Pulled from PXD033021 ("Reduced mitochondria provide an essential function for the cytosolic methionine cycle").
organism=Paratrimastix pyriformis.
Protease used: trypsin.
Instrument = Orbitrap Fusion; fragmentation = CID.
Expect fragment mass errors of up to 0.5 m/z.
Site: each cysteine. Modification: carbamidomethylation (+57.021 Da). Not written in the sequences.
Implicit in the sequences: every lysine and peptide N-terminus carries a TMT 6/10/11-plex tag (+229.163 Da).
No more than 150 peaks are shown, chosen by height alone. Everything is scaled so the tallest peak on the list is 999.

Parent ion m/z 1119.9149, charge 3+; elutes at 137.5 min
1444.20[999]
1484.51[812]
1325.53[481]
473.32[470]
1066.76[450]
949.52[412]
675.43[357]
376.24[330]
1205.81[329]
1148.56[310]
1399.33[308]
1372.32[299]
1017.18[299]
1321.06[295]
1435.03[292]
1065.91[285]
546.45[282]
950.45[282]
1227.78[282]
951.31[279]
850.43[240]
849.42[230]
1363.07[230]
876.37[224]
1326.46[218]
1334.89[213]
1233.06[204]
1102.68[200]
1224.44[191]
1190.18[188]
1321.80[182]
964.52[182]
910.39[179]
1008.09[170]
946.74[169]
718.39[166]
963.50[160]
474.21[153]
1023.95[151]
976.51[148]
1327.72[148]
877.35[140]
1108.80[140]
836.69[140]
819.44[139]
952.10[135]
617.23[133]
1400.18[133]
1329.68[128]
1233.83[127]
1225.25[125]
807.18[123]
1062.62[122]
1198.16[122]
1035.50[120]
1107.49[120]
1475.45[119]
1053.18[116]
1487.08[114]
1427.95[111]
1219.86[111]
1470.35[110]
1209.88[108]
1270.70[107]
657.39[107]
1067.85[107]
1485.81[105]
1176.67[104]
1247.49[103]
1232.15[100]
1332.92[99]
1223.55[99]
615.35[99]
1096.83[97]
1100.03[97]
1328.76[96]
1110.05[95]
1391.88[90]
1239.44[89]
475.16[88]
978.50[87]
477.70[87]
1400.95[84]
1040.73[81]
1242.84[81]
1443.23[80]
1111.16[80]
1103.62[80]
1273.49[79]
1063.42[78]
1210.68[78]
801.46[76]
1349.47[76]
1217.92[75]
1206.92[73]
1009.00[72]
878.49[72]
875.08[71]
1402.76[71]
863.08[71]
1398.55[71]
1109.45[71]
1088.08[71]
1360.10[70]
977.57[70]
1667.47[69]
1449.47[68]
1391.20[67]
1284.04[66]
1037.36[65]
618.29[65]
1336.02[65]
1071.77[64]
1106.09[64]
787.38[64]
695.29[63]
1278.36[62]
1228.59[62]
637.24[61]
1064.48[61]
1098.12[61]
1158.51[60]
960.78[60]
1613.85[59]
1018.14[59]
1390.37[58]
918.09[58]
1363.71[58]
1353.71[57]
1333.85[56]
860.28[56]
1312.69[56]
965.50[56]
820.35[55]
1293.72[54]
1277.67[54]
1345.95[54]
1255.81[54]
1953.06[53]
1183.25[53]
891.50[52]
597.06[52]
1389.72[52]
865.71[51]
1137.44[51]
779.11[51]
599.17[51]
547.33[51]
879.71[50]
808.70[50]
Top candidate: GHPVDDVPPSPDDLFTIVYTSGTTGSPK
Estimated probability: 99%
PTMs: only the fixed ones
Error: +1.4 ppm
Matched intensity: 20%
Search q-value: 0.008
Source protein: Long chain acyl-CoA synthetase 7 (PAPYR_3530, A0ABQ8UMS4)
Species: Paratrimastix pyriformis
Measured neutral mass: 3356.723 Da
Residues whose order the peaks leave open: G1-D6, P8-P11, D12-V18, Y19-T20, G25-S26
Peak assignments:
y1+: 376.24
y2+: 473.32
y2+ 13C: 474.21
y4+: 617.23
y4+ 13C: 618.29
y5+: 718.39
y6-H2O+: 801.46
y6+: 819.44
y6+ 13C: 820.35
b6+: 850.43
y7+: 876.37
y7+ 13C: 877.35
b7+: 949.52
b7+ 13C: 950.45
y8+: 963.50
b18++: 1065.91
b20++: 1198.16
y10+: 1227.78
y10+ 13C: 1228.59
b11+: 1327.72
b11+ 13C: 1328.76
b26++: 1443.23